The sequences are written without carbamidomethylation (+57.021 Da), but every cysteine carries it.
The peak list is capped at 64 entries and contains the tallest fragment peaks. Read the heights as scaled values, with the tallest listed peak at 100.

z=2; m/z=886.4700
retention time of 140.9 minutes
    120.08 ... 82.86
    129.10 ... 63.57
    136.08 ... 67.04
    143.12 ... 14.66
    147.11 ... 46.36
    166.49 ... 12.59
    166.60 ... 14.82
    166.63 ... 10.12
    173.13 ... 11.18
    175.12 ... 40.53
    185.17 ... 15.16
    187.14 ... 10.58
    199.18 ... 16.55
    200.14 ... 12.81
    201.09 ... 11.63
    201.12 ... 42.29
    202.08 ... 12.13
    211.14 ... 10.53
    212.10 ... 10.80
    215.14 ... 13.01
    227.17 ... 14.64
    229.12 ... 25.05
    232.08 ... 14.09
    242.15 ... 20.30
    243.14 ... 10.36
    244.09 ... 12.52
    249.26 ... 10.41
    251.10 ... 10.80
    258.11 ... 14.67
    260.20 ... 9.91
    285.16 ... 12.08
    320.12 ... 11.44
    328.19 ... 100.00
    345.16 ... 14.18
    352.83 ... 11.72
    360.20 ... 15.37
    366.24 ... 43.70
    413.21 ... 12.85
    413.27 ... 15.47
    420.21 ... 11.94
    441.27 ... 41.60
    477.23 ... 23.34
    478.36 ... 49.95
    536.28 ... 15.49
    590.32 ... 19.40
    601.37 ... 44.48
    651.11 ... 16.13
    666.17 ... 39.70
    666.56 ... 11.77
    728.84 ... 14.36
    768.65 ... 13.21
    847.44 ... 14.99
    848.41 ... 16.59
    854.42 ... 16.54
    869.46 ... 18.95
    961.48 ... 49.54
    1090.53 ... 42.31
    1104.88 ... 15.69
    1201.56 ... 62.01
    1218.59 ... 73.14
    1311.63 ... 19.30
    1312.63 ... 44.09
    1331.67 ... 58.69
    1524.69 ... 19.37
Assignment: IDVLLQQ(+0.98)IEELGSEGK [99%]
Elemental formula: C77H130N18O29 | Calculated monoisotopic mass: 1770.9251 Da | Mass error: +0.2 ppm | Intensity explained: 41% | Order not fixed by the main ion series: I1-D2, S13-G15
Labelled peaks: 147.11 y1, 420.21 y4, 477.23 y5, 590.32 y6, 848.41 y8, 961.48 y9, 1090.53 y10, 1218.59 y11, 1331.67 y12, 229.12 b2, 328.19 b3, 441.27 b4, 129.10 y1-H2O, 1201.56 y11-NH3, 201.12 a2

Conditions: Source species: Homo sapiens. The sample: strain: HEK293; material: cells; dose: 25 µg peptide. The proteins underwent trypsin digestion. The method of fragmentation was HCD.